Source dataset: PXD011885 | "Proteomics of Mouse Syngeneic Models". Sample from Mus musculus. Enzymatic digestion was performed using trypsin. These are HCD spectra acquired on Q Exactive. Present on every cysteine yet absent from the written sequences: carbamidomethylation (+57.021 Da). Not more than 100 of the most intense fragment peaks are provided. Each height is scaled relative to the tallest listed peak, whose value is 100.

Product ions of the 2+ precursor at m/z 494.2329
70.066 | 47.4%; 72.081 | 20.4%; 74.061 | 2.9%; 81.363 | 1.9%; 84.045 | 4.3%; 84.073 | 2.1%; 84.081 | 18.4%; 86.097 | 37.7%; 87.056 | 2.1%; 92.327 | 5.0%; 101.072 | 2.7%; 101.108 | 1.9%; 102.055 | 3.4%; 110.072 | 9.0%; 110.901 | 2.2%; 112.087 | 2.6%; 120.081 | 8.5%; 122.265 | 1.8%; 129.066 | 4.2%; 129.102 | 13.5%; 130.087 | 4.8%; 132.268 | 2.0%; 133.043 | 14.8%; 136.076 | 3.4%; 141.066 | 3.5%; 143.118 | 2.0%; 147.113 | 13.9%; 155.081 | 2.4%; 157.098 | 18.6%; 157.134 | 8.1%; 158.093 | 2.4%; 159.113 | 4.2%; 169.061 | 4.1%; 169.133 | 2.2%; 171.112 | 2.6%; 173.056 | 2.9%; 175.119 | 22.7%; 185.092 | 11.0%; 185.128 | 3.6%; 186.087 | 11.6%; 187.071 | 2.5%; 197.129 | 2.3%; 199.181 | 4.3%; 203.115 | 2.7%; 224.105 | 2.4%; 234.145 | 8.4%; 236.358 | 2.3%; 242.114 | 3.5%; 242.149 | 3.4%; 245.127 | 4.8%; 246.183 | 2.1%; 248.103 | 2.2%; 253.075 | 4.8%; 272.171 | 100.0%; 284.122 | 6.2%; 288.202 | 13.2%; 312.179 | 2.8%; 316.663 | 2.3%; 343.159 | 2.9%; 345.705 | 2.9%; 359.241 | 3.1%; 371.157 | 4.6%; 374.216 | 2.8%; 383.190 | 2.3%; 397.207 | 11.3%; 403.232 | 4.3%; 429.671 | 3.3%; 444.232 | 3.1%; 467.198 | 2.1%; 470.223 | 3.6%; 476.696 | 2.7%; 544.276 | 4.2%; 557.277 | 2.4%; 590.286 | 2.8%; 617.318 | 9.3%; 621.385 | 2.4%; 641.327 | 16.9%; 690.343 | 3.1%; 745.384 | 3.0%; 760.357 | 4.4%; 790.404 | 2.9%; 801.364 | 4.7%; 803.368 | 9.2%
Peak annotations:
imm. P: 70.066
imm. V: 72.081
imm. E-H2O: 84.045
imm. E: 102.055
imm. R-NH3: 112.087
int(PG): 155.081
a2: 157.098
y1-NH3: 158.093
int(GE-H2O): 169.061
y1: 175.119
b2: 185.092
int(GE): 187.071
b3-H2O: 224.105
b3: 242.114
y2: 272.171
int(PGE): 284.122
a4: 343.159
b4: 371.157
int(PGEV): 383.190
b5: 470.223
y7: 803.368
Suggested sequence: SPGEVMDPR, firm
Mods: none | Elemental formula: C40H66N12O15S | Calculated monoisotopic mass: 986.4491 Da | Precursor mass error: +2.1 ppm | Protein match: Vang-like protein 1 (Vangl1, Q80Z96) | Observed mass: 986.451 Da | Stretches of unproven order: S1-P2, M6-D7